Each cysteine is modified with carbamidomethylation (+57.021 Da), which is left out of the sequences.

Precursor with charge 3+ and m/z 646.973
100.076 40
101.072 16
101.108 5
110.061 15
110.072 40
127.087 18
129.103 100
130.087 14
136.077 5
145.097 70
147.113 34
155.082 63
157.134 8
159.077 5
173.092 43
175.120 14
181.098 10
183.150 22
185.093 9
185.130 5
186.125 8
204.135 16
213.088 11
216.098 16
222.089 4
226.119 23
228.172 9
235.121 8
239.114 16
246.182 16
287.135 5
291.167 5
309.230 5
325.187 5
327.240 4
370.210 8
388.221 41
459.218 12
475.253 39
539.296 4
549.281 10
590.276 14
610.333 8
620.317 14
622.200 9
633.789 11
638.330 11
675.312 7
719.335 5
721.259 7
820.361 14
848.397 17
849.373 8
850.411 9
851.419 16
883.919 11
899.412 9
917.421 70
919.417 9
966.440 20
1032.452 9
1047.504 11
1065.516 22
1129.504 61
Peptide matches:
- ATASQLTHPDPTEDSPSGK, 99%
Modifications: none
Backbone bonds with an ion: 14 of 18
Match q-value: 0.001
Protein: Acetylornithine aminotransferase, mitochondrial (arg-8, Q9P3I3)
Residues: 37-55
Residues whose order the peaks leave open: A1-T2, S4-Q5, L6-T7, T12-E13
Peak assignments: 129.103 is y(1)-H2O, 145.097 is a(2), 917.421 is y(9), 155.082 is b(2)-H2O, 1129.504 is y(11), 173.092 is b(2), 388.221 is y(4), 110.072 is Imm-H, 475.253 is y(5), 147.113 is y(1), 226.119 is b(3)-H2O, 848.397 is y(16)^2, 101.072 is Imm-Q, 239.114 is int. TH, 204.135 is y(2), 216.098 is int. SQ, 590.276 is y(6), 820.361 is y(8), 130.087 is y(1)-NH3, 459.218 is b(5), 213.088 is int. PD, 883.919 is y(17)^2, 633.789 is y(12)^2, 899.412 is y(9)-H2O, 1032.452 is y(10), 185.093 is int. SP, 235.121 is int. HP, 370.210 is y(4)-H2O, 186.125 is y(2)-H2O, 675.312 is b(13)^2, 287.135 is y(6)-NH3^2, 101.108 is Imm-K, 291.167 is y(3), 159.077 is int. AS

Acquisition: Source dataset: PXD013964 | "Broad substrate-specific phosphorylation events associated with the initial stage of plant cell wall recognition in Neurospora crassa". This sample is of Neurospora crassa origin. Conditions of this sample: strain: FGSC 2489; genotype: wild type; medium: Vogel's salts, pre-grown on 2% sucrose; treatment: D-xylose; dose: 2 mM; time: 2 minute. Digestion enzyme: trypsin. MS used: Q Exactive.